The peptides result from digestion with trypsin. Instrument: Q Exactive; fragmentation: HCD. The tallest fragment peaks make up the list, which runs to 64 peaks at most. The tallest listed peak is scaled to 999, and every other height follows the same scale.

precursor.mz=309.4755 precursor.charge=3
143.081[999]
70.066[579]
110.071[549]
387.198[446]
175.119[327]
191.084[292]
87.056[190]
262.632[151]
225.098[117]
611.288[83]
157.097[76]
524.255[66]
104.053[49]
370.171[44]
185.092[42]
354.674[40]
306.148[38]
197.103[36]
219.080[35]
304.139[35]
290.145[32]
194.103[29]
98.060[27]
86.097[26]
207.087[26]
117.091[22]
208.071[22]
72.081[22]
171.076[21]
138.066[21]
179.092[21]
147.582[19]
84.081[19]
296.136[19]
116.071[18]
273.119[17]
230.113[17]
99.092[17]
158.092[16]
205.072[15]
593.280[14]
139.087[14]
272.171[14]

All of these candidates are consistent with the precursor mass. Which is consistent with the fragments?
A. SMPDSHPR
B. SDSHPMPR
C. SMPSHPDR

C
Matches (b and y ions) = 6 for A, 2 for B and 10 for C.

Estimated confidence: confident
Assignments: y1 = 175.119 | y2 = 290.145 | y3 = 387.198 | y3++ = 194.103 | y4 = 524.255 | y4++ = 262.632 | y5 = 611.288 | y5++ = 306.148 | y6++ = 354.674 | b2 = 219.080 | y1-NH3 = 158.092 | y2-NH3 = 273.119 | y3-NH3 = 370.171 | y5-H2O = 593.280 | a2 = 191.084 | int PS-CO = 157.097 | int PS = 185.092 | int SH-CO = 197.103 | int SH-H2O = 207.087 | int SH = 225.098 | imm P = 70.066 | imm M = 104.053 | imm H = 110.071